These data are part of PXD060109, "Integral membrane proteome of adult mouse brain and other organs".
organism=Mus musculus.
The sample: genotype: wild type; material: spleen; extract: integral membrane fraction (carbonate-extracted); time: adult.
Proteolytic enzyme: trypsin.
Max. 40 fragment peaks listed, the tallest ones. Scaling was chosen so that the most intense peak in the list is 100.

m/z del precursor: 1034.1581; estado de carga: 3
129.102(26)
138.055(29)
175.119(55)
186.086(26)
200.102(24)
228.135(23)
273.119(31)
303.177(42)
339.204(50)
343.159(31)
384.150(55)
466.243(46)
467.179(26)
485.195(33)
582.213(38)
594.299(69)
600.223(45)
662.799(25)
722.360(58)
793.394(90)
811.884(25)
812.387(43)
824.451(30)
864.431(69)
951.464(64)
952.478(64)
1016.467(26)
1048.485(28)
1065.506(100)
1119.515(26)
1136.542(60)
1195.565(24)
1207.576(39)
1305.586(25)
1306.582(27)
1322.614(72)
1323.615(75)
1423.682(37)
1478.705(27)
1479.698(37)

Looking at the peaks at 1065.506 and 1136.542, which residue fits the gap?
The gap is 71.036, which matches alanine (A), residue mass 71.037.

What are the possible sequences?
[-17.0265]-QSGQTDPLQKEEVQAGVDAANSAAQQYQR (confidence 0.99)

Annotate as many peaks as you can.
y1+ 175.12
internal GQ 186.09
internal QA 200.10
internal VQ 228.14
internal SGQ 273.12
y2+ 303.18
internal PLQ 339.20
internal AGVD 343.16
b4+ 384.15
y3+ 466.24
b5+ 485.20
b6-H2O+ 582.21
y4+ 594.30
b6+ 600.22
b12++ 662.80
y5+ 722.36
y6+ 793.39
b15++ 811.88
b15++ isotope 812.39
y7+ 864.43
y8+ 951.46
y9+ 1065.51
y10-NH3+ 1119.52
y10+ 1136.54
b11+ 1195.57
y11+ 1207.58
y12-NH3+ 1305.59
b12-H2O+ 1306.58
y12+ 1322.61
y12+ isotope 1323.62
b13+ 1423.68
y14+ 1478.71
y14+ isotope 1479.70

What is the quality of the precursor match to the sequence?
We calculate m/z 1034.1571, so the error is +1.0 ppm.

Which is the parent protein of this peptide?
Ras GTPase-activating-like protein IQGAP1 (Iqgap1, Q9JKF1), residues 359 to 387 (shared; other genes: 1).